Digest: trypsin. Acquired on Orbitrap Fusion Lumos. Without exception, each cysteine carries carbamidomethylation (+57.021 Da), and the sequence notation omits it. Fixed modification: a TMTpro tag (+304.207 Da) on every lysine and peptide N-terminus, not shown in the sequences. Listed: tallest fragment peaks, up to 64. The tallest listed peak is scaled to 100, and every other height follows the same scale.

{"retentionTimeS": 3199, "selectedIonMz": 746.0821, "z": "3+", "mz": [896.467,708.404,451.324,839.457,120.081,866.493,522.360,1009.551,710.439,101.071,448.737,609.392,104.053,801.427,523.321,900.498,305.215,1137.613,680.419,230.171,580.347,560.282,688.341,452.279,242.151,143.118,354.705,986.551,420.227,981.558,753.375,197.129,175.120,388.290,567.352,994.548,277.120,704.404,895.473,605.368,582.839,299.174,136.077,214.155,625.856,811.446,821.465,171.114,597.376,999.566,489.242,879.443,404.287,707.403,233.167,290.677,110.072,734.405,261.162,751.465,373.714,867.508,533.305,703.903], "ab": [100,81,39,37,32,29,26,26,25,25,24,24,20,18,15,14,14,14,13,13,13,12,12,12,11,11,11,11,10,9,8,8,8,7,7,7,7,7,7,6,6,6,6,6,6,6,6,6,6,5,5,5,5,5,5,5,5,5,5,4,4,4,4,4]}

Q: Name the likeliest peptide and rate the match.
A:
1. FAGQMGIQLFETSAK	0.99

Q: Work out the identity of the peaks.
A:
- 896.47: b6+
- 708.40: b4+
- 451.32: y1+
- 120.08: imm(F)
- 522.36: y2+
- 1009.55: b7+
- 710.44: y4+
- 101.07: imm(Q)
- 609.39: y3+
- 104.05: imm(M)
- 523.32: b2+
- 305.22: whole tag
- 1137.61: b8+
- 580.35: b3+
- 452.28: b1+
- 242.15: int. IQ
- 143.12: int. GI-CO
- 986.55: y6+
- 981.56: a7+
- 277.12: int. FE
- 299.17: int. GIQ
- 214.16: int. IQ-CO
- 821.47: y5-H2O+
- 171.11: int. GI
- 879.44: b6-NH3+
- 233.17: int. LF-CO
- 261.16: int. LF

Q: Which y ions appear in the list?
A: y1, y2, y3, y4 and y6.

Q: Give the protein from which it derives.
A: Ras-related protein Rab-35 (Rab35, Q6PHN9), residues 138 to 152.